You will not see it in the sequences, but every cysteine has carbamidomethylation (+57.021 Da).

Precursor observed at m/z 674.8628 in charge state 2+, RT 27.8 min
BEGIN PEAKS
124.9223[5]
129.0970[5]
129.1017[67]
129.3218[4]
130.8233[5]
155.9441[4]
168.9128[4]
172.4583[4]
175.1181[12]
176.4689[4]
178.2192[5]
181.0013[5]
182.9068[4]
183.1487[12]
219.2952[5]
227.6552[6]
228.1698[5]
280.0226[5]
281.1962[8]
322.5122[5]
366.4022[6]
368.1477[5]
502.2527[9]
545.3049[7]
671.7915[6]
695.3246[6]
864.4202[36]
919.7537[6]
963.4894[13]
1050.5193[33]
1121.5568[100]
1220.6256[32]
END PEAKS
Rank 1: KVASVTW[Dioxidation]EQIR
Probability: 85%
Calculated monoisotopic mass: 1347.7147 Da; Intensity explained: 57%; Precursor neutral mass: 1347.711 Da; Residues the ladder does not order: T6-W7, E8-I10
Peak annotations:
| m/z | ion |
|---|---|
| 1121.56 | y(9) |
| 864.42 | y(6) |
| 1050.52 | y(8) |
| 1220.63 | y(10) |
| 963.49 | y(7) |
| 175.12 | y(1) |
| 281.20 | b(3)-H2O |
| 545.30 | y(4) |
| 228.17 | b(2) |

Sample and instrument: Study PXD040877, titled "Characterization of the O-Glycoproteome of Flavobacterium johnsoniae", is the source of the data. Organism(s): Flavobacterium johnsoniae UW101. Protease: trypsin. Measurements were performed with Orbitrap Fusion Lumos as the instrument.